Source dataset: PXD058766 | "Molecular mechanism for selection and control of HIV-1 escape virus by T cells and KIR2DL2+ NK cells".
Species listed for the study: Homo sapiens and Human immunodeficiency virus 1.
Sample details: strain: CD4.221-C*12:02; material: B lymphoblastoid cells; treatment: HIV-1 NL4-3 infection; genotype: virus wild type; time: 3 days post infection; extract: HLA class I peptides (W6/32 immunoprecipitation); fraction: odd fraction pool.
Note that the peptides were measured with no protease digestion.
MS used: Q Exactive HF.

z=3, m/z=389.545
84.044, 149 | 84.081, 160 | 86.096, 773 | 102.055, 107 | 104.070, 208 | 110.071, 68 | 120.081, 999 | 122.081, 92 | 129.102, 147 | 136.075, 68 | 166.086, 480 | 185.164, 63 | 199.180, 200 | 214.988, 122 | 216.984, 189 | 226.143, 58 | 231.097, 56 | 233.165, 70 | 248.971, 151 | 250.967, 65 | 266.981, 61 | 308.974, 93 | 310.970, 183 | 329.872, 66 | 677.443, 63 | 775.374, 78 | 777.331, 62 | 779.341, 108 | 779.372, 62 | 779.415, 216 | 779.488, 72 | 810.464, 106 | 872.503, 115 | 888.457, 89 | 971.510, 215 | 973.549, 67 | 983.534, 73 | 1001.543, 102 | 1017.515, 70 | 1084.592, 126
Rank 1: IIRKMTEEF
Match confidence: likely
Runners-up: none close
Annotated peaks:
84.04	imm(E-H2O)
84.08	imm(K-NH3)
86.10	imm(L/I)
102.06	imm(E)
120.08	imm(F)
166.09	y1
199.18	a2
231.10	int TE
872.50	b7
973.55	a8
983.53	b8-H2O
1001.54	b8